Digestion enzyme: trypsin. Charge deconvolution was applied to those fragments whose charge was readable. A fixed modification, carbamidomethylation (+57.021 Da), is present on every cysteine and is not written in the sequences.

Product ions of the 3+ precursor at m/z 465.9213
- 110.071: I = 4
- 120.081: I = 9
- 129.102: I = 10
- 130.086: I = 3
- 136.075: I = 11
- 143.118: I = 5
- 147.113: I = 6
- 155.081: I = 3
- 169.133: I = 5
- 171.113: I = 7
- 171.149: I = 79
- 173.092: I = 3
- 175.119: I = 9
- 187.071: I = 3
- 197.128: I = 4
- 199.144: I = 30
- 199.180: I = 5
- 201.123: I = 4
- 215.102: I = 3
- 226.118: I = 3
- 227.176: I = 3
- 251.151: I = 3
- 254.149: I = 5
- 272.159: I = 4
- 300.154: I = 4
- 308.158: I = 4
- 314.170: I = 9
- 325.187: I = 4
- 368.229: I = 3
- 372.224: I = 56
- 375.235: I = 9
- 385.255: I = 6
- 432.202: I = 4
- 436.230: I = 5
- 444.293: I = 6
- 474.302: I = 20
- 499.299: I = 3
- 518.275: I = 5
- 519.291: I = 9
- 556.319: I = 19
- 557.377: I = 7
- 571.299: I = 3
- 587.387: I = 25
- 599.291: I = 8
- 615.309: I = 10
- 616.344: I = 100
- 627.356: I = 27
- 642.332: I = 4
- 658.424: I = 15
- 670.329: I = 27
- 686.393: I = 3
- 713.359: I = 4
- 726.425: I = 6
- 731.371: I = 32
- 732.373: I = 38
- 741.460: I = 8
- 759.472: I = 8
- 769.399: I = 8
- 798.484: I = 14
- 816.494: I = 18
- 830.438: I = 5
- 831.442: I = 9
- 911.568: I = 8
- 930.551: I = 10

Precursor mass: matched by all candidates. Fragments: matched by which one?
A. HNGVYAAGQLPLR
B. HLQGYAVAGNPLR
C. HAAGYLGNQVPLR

B - HLQGYAVAGNPLR. Ion matches (b and y): 2 for A, 11 for B and 4 for C.

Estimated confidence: 0.99
Peak annotations: 175.119 [y1]; 385.255 [y3]; 499.299 [y4]; 556.319 [y5]; 627.356 [y6]; 726.425 [y7]; 251.151 [b2]; 436.230 [b4]; 599.291 [b5]; 670.329 [b6]; 769.399 [b7]; 368.229 [y3-NH3]; 571.299 [a5]; 642.332 [a6]; 110.071 [Imm-H]; 136.075 [Imm-Y]